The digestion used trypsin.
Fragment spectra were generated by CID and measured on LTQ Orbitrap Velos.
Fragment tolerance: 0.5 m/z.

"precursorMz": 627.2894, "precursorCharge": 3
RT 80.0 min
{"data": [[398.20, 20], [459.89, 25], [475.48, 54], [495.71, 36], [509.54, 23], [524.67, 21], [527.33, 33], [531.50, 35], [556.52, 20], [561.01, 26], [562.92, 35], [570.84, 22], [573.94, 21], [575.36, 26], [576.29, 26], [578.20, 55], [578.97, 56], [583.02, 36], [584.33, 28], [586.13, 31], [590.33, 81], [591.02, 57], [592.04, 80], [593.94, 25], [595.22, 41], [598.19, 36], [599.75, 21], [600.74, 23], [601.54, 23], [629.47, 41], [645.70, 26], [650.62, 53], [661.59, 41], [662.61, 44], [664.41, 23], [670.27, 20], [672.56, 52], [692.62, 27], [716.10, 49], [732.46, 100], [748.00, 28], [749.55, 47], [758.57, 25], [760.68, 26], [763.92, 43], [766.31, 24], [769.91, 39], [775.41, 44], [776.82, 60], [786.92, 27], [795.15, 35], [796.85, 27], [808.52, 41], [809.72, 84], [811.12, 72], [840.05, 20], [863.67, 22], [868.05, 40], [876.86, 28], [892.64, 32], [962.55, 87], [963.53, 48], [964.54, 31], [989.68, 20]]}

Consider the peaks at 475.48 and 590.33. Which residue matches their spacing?
Taking the difference yields 114.85, in agreement with aspartate (D), residue mass 115.03.

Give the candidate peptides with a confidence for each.
[+42.0106]-SVRDEFDAWAADGRDK
Reliability: near certain, 99%

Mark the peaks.
y4 (475.48), y5 (590.33), y6 (661.59), y7 (732.46), y8^2 (459.89), y9 (989.68), y9^2 (495.71), b5 (629.47), b8 (962.55), b6-18 (758.57), b8 iso1 (963.53)

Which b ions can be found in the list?
b5 and b8.

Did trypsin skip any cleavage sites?
Yes; the enzyme missed 2, after R3 and R14.